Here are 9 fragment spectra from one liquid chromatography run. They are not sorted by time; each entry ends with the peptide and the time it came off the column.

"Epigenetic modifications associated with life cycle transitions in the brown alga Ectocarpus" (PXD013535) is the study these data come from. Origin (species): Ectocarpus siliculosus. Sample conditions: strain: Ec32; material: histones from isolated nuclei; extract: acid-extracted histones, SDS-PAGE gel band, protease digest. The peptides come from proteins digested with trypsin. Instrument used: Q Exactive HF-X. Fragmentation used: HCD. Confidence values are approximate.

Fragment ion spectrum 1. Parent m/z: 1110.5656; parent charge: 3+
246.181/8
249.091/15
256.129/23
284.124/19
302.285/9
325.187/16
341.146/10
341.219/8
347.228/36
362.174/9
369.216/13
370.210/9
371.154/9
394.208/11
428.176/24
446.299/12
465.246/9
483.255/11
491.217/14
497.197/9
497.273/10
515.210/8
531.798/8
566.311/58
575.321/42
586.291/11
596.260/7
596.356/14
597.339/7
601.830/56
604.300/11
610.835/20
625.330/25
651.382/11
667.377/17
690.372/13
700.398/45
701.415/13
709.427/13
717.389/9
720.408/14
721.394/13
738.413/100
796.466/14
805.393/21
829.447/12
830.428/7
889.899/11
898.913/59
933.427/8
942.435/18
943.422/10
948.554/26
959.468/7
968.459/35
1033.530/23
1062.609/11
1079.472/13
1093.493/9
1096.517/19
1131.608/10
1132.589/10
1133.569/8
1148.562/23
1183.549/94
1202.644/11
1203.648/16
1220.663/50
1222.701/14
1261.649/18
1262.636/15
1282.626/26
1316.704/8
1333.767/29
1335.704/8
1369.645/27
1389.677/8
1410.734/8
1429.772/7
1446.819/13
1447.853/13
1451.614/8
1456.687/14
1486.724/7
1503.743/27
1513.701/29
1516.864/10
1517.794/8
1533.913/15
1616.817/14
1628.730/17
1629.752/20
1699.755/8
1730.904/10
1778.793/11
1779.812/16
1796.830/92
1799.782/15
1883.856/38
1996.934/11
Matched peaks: 246.181 -> y2, 347.228 -> y3, 446.299 -> y4, 690.372 -> y6, 805.393 -> y7, 968.459 -> y8, 1096.517 -> y9, 1183.549 -> y10, 1282.626 -> y11, 1369.645 -> y12, 1456.687 -> y13, 1513.701 -> y14, 1628.730 -> y15, 1699.755 -> y16, 1796.830 -> y17, 898.913 -> y17^2, 1883.856 -> y18, 942.435 -> y18^2, 1996.934 -> y19, 256.129 -> b3, 369.216 -> b4, 497.273 -> b5, 625.330 -> b6, 738.413 -> b7, 948.554 -> b9, 1062.609 -> b10, 1220.663 -> b12, 1333.767 -> b13, 1446.819 -> b14, 1778.793 -> y17-H2O, 1779.812 -> y17-NH3, 889.899 -> y17-H2O^2, 933.427 -> y18-H2O^2, 720.408 -> b7-H2O, 721.394 -> b7-NH3, 1131.608 -> b11-H2O, 1132.589 -> b11-NH3, 1202.644 -> b12-H2O, 1203.648 -> b12-NH3, 1316.704 -> b13-NH3, 341.219 -> a4, 597.339 -> a6, 284.124 -> internal PAD, 325.187 -> internal PIN, 341.146 -> internal PADG, 370.210 -> internal IQQ, 371.154 -> internal SPAD, 428.176 -> internal PADGS, 483.255 -> internal PINSA, 515.210 -> internal PADGSS, 651.382 -> internal PAIQQL
First choice: SPAIQQLPINSAILSPADGSSVSQYDDEVTVK
How sure: secure, 99%
Likely also present: TM[+15.9949]LELLNQLDGFEPTQNIK (2+), giving 249.091 -> b2, 362.174 -> b3, 491.217 -> b4, 604.300 -> b5, 700.398 -> y6, 717.389 -> b6, 829.447 -> y7, 1033.530 -> y9, 1148.562 -> y10, 1261.649 -> y11, 1503.743 -> y13
tR = 85.7 min

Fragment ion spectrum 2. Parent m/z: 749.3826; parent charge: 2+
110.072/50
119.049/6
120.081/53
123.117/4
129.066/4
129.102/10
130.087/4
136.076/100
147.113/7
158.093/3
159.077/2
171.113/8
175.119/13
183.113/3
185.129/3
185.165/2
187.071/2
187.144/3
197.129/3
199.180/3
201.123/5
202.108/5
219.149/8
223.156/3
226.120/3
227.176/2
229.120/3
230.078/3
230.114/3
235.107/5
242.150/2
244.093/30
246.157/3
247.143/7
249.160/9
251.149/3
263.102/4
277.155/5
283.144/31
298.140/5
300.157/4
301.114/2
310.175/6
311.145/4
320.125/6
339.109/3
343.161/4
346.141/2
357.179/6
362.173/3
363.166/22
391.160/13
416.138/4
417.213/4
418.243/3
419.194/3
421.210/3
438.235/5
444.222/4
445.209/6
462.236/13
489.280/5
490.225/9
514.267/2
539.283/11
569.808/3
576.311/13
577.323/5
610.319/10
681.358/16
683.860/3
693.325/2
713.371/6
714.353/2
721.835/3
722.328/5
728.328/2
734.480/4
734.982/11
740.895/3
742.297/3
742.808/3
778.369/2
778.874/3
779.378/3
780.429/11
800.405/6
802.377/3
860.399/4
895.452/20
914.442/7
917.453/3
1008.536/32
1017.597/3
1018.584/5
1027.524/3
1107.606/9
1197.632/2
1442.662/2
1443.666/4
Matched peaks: 147.113 -> y1, 310.175 -> y2, 438.235 -> y3, 539.283 -> y4, 610.319 -> y5, 681.358 -> y6, 780.429 -> y7, 895.452 -> y8, 1008.536 -> y9, 1107.606 -> y10, 129.066 -> b2, 244.093 -> b3, 391.160 -> b4, 490.225 -> b5, 129.102 -> y1-H2O, 130.087 -> y1-NH3, 421.210 -> y3-NH3, 363.166 -> a4, 462.236 -> a5, 171.113 -> internal VA, 201.123 -> internal LD-CO, 219.149 -> internal FV-CO, 229.120 -> internal LD, 230.114 -> internal TQ, 235.107 -> internal DF-CO, 242.150 -> internal VAA, 247.143 -> internal FV, 263.102 -> internal DF, 320.125 -> internal GDF, 357.179 -> internal DVAA, 362.173 -> internal DFV, 419.194 -> internal GDFV, 120.081 -> imm F, 136.076 -> imm Y
First choice: AGDFVLDVAATQYK
How sure: secure, 99%
Likely also present: YFNDADLHETADYTHIIYIGNEDLNSHSAATAR (5+), giving 175.119 -> y1, 246.157 -> y2, 418.243 -> y4, 489.280 -> y5, 576.311 -> y6, 713.371 -> y7, 800.405 -> y8, 914.442 -> y9, 1027.524 -> y10, 1442.662 -> y14
tR = 69.7 min

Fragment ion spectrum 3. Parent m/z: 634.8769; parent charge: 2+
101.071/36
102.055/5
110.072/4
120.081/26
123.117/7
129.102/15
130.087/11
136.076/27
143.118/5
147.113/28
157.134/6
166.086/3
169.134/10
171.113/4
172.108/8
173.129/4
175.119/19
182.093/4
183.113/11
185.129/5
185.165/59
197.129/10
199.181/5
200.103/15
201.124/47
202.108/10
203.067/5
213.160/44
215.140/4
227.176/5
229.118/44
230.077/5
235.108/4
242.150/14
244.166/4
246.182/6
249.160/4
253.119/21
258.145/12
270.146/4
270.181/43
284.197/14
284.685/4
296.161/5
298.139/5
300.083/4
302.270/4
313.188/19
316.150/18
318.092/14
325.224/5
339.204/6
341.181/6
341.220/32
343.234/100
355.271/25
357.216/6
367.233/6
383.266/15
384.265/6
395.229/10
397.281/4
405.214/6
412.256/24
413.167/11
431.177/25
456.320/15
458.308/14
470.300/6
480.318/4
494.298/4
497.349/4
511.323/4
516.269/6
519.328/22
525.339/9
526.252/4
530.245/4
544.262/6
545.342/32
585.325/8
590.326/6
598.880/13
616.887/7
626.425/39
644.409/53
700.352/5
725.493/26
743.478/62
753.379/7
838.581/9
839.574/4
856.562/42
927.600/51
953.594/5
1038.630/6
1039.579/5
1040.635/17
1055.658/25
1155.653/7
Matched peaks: 147.113 -> y1, 246.182 -> y2, 343.234 -> y3, 456.320 -> y4, 626.425 -> y6, 725.493 -> y7, 838.581 -> y8, 1040.635 -> y10, 1155.653 -> y11, 229.118 -> b2, 316.150 -> b3, 431.177 -> b4, 544.262 -> b5, 700.352 -> b7, 129.102 -> y1-H2O, 130.087 -> y1-NH3, 325.224 -> y3-H2O, 298.139 -> b3-H2O, 413.167 -> b4-H2O, 526.252 -> b5-H2O, 201.124 -> a2, 516.269 -> a5, 270.181 -> internal LVG, 284.197 -> internal GLI, 300.083 -> internal DSD-H2O, 318.092 -> internal DSD, 383.266 -> internal LVGL
First choice: LDSDLVGLIPVK
How sure: secure, 99%
Likely also present: VLQALVVSGLLR (2+), giving 175.119 -> y1, 213.160 -> b2, 341.220 -> b3, 412.256 -> b4, 458.308 -> y4, 525.339 -> b5, 545.342 -> y5, 644.409 -> y6, 743.478 -> y7, 856.562 -> y8, 927.600 -> y9, 1055.658 -> y10
tR = 80.2 min

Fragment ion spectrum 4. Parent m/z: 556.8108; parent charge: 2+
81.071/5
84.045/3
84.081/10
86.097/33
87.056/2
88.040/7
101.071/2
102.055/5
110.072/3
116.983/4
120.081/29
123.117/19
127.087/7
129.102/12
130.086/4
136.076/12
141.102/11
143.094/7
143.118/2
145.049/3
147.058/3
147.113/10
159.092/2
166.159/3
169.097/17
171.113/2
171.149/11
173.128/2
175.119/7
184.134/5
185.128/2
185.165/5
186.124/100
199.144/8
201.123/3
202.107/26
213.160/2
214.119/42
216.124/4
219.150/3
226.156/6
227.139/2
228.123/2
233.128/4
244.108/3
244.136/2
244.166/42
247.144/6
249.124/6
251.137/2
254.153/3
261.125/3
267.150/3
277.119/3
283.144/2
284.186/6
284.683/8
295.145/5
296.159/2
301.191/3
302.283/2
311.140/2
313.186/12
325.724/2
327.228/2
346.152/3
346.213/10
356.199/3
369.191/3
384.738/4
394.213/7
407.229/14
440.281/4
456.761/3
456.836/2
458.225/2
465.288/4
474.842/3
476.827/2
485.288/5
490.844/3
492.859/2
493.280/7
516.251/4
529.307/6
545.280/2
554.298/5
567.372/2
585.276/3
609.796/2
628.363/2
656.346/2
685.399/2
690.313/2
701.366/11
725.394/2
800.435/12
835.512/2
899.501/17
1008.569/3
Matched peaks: 147.113 -> y1, 244.166 -> y2, 407.229 -> y3, 554.298 -> y4, 701.366 -> y5, 800.435 -> y6, 899.501 -> y7, 214.119 -> b2, 313.186 -> b3, 129.102 -> y1-H2O, 130.086 -> y1-NH3, 226.156 -> y2-H2O, 227.139 -> y2-NH3, 296.159 -> b3-NH3, 87.056 -> a1, 186.124 -> a2, 171.149 -> internal VV-CO, 199.144 -> internal VV, 219.150 -> internal VF-CO, 233.128 -> internal YP-CO, 247.144 -> internal VF, 261.125 -> internal YP, 267.150 -> internal FF-CO, 283.144 -> internal FY-CO, 295.145 -> internal FF, 311.140 -> internal FY, 346.213 -> internal VVF, 394.213 -> internal VFF, 493.280 -> internal VVFF, 84.081 -> imm K-NH3, 120.081 -> imm F, 136.076 -> imm Y
First choice: NVVVFFYPK
How sure: secure, 99%
tR = 70.3 min

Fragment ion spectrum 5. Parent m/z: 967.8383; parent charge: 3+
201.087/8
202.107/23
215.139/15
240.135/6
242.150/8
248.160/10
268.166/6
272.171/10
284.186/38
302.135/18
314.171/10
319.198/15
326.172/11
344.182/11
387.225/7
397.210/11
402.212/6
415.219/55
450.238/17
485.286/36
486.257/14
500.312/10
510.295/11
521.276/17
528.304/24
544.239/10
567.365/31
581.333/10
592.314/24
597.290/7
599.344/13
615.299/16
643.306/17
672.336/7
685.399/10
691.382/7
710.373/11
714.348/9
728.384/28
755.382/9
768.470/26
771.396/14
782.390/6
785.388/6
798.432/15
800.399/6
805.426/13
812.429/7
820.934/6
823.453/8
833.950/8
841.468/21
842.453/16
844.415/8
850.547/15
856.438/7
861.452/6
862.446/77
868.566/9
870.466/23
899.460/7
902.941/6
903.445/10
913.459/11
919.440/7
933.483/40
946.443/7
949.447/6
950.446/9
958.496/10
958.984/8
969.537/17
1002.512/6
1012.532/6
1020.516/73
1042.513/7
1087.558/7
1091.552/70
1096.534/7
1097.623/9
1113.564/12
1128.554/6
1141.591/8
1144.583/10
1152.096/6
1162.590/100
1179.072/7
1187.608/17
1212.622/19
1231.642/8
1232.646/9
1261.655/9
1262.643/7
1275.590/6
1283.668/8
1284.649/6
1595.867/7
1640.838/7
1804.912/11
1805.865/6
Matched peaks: 248.160 -> y2, 319.198 -> y3, 450.238 -> y4, 521.276 -> y5, 592.314 -> y6, 691.382 -> y7, 805.426 -> y8, 862.446 -> y9, 933.483 -> y10, 1020.516 -> y11, 1091.552 -> y12, 1162.590 -> y13, 1261.655 -> y14, 902.941 -> y20^2, 1087.558 -> y23^2, 1152.096 -> y24^2, 1187.608 -> y25^2, 215.139 -> b2, 344.182 -> b3, 415.219 -> b4, 528.304 -> b5, 599.344 -> b6, 728.384 -> b7, 841.468 -> b8, 1097.623 -> b10, 1640.838 -> b16, 820.934 -> b16^2, 870.466 -> b17^2, 1002.512 -> y11-H2O, 1144.583 -> y13-H2O, 326.172 -> b3-H2O, 397.210 -> b4-H2O, 510.295 -> b5-H2O, 581.333 -> b6-H2O, 710.373 -> b7-H2O, 823.453 -> b8-H2O, 861.452 -> b17-H2O^2, 387.225 -> a4, 500.312 -> a5, 201.087 -> internal EA, 242.150 -> internal LQ, 302.135 -> internal TEA, 314.171 -> internal EAI, 544.239 -> internal PSSASN, 903.445 -> y20^2 iso1
First choice: LTEAIAELQKPSSASNVAASAGNVAAMATK
How sure: secure, 99%
tR = 66.2 min

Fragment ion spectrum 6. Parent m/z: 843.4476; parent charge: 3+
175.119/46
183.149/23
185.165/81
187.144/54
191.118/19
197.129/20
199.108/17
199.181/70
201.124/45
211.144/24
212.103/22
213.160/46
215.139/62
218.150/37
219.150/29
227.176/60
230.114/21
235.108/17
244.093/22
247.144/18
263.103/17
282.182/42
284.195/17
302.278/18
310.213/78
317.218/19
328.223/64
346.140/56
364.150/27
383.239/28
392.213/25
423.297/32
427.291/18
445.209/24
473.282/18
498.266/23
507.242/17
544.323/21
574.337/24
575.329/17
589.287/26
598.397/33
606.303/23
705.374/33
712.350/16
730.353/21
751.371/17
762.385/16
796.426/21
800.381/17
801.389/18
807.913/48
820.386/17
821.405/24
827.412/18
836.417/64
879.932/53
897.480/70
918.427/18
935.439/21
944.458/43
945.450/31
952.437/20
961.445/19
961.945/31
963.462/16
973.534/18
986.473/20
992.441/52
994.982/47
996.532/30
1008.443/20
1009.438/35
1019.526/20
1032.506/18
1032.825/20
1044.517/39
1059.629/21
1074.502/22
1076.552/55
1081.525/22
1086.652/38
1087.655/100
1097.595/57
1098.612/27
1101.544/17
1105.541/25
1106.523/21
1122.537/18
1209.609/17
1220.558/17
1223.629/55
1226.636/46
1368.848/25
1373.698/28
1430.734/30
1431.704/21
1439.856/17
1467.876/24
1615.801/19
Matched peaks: 383.239 -> y3, 498.266 -> y4, 796.426 -> y7, 897.480 -> y8, 996.532 -> y9, 1097.595 -> y10, 1226.636 -> y11, 1373.698 -> y12, 1430.734 -> y13, 807.913 -> y15^2, 836.417 -> y16^2, 879.932 -> y17^2, 944.458 -> y18^2, 994.982 -> y19^2, 1044.517 -> y20^2, 227.176 -> b2, 328.223 -> b3, 1098.612 -> b11, 1209.609 -> y11-NH3, 827.412 -> y16-H2O^2, 935.439 -> y18-H2O^2, 986.473 -> y19-NH3^2, 310.213 -> b3-H2O, 423.297 -> b4-H2O, 199.181 -> a2, 427.291 -> internal LTIV
First choice: LLTIVTESGPSGFETVTNALDHVK
How sure: secure, 99%
Likely also present: GM[+15.9949]PTSLWVSTTQDLGDDMTANLR (3+), giving 175.119 -> y1, 473.282 -> y4, 705.374 -> y6, 992.441 -> y9, 1220.558 -> y11
tR = 83.4 min

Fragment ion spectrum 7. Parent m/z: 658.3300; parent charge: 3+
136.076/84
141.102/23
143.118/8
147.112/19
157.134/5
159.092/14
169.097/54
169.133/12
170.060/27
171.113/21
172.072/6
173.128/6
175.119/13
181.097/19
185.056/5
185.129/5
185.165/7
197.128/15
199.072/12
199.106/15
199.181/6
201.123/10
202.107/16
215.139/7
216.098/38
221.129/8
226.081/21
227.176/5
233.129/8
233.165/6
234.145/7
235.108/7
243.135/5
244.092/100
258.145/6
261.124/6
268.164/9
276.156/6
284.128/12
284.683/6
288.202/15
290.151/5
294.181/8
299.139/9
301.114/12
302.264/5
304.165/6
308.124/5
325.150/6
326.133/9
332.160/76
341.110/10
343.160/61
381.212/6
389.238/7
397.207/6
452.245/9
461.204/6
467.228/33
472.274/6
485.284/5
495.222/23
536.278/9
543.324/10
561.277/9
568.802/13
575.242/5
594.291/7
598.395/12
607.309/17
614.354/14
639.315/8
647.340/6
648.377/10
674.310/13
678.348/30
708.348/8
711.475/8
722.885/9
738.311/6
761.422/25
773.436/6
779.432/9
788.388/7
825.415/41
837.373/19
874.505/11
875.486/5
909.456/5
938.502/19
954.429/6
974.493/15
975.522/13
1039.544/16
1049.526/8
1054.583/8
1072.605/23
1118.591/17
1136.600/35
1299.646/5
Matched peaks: 147.112 -> y1, 276.156 -> y2, 389.238 -> y3, 536.278 -> y4, 607.309 -> y5, 304.165 -> y5^2, 678.348 -> y6, 825.415 -> y7, 938.502 -> y8, 1039.544 -> y9, 1136.600 -> y10, 568.802 -> y10^2, 1299.646 -> y11, 244.092 -> b2, 343.160 -> b3, 674.310 -> b6, 837.373 -> b7, 258.145 -> y2-H2O, 472.274 -> y4-CH4SO, 761.422 -> y7-CH4SO, 874.505 -> y8-CH4SO, 1072.605 -> y10-CH4SO, 1118.591 -> y10-H2O, 226.081 -> b2-H2O, 325.150 -> b3-H2O, 326.133 -> b3-NH3, 216.098 -> a2, 141.102 -> internal PA-CO, 169.097 -> internal PA, 169.133 -> internal VP-CO, 171.113 -> internal PT-CO, 181.097 -> internal PT-H2O, 197.128 -> internal VP, 199.106 -> internal PT, 215.139 -> internal TL, 233.129 -> internal YP-CO, 235.108 -> internal AY, 243.135 -> internal LE, 261.124 -> internal YP, 268.164 -> internal VPA, 290.151 -> internal FAA, 332.160 -> internal PAY, 397.207 -> internal EVPA, 461.204 -> internal AM[+15.9949]LE, 495.222 -> internal PAYY, 136.076 -> imm Y
First choice: NEVPAYYPTLFAAM[+15.9949]LEK
How sure: secure, 99%
tR = 84.6 min

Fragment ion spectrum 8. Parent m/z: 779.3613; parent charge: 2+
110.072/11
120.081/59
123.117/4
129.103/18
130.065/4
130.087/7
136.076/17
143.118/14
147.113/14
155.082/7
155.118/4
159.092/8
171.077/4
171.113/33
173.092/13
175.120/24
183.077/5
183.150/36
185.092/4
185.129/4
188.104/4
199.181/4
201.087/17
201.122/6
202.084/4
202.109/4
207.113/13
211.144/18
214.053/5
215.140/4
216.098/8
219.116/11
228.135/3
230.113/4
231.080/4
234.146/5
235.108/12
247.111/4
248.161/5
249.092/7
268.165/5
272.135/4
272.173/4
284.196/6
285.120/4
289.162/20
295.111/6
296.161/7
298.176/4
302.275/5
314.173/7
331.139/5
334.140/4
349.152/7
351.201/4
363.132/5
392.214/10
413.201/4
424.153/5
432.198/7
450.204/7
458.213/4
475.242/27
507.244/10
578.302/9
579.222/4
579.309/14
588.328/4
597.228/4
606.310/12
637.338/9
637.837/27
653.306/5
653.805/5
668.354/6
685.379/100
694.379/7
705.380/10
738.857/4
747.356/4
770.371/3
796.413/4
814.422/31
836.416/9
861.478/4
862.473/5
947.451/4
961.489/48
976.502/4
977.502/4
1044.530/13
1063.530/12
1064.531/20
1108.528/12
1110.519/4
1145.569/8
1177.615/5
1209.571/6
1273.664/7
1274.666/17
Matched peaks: 175.120 -> y1, 289.162 -> y2, 475.242 -> y3, 588.328 -> y4, 685.379 -> y5, 814.422 -> y6, 961.489 -> y7, 1108.528 -> y8, 1209.571 -> y9, 235.108 -> b2, 349.152 -> b3, 450.204 -> b4, 597.228 -> b5, 272.135 -> y2-NH3, 458.213 -> y3-NH3, 668.354 -> y5-NH3, 796.413 -> y6-H2O, 1044.530 -> y8-CH4SO, 1145.569 -> y9-CH4SO, 653.306 -> y10-H2O^2, 653.805 -> y10-NH3^2, 331.139 -> b3-H2O, 579.222 -> b5-H2O, 207.113 -> a2, 183.150 -> internal PI-CO, 188.104 -> internal NT-CO, 202.084 -> internal SN, 211.144 -> internal PI, 216.098 -> internal NT, 231.080 -> internal TM[+15.9949]-H2O, 249.092 -> internal TM[+15.9949], 295.111 -> internal M[+15.9949]F, 363.132 -> internal NTM[+15.9949], 424.153 -> internal M[+15.9949]FE, 120.081 -> imm F, 159.092 -> imm W
First choice: FSNTM[+15.9949]FEPIWNR
How sure: secure, 99%
tR = 68.2 min

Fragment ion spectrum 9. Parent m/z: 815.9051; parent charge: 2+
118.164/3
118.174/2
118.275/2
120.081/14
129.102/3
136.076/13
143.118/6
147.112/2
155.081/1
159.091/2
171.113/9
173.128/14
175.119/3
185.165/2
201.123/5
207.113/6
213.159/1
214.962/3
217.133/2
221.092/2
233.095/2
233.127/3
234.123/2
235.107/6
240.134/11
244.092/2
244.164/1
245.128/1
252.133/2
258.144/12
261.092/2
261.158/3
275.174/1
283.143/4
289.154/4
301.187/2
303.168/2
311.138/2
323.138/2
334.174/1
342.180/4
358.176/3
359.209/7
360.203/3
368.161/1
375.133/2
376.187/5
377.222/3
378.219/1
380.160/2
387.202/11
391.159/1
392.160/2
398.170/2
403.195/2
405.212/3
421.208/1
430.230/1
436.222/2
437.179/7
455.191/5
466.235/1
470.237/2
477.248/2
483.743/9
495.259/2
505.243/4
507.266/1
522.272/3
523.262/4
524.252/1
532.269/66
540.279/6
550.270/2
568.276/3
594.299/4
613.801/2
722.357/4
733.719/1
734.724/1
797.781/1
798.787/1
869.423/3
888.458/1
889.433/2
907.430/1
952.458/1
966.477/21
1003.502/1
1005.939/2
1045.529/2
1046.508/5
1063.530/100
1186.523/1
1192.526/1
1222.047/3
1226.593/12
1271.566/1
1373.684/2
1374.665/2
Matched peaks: 175.119 -> y1, 507.266 -> y4, 594.299 -> y5, 722.357 -> y6, 869.423 -> y7, 966.477 -> y8, 483.743 -> y8^2, 1063.530 -> y9, 532.269 -> y9^2, 1226.593 -> y10, 613.801 -> y10^2, 171.113 -> b2, 258.144 -> b3, 405.212 -> b4, 568.276 -> b5, 1045.529 -> y9-H2O, 1046.508 -> y9-NH3, 523.262 -> y9-H2O^2, 240.134 -> b3-H2O, 387.202 -> b4-H2O, 550.270 -> b5-H2O, 143.118 -> a2, 540.279 -> a5, 173.128 -> internal LS-CO, 201.123 -> internal LS, 207.113 -> internal SF-CO, 217.133 -> internal PF-CO, 235.107 -> internal SF, 245.128 -> internal PF, 283.143 -> internal FY-CO, 311.138 -> internal FY, 342.180 -> internal PPF, 358.176 -> internal YPP, 380.160 -> internal SFY-H2O, 398.170 -> internal SFY, 470.237 -> internal PPFQ, 505.243 -> internal FYPP, 120.081 -> imm F, 136.076 -> imm Y
First choice: GLSFYPPFQSFNAR
How sure: secure, 99%
tR = 81.7 min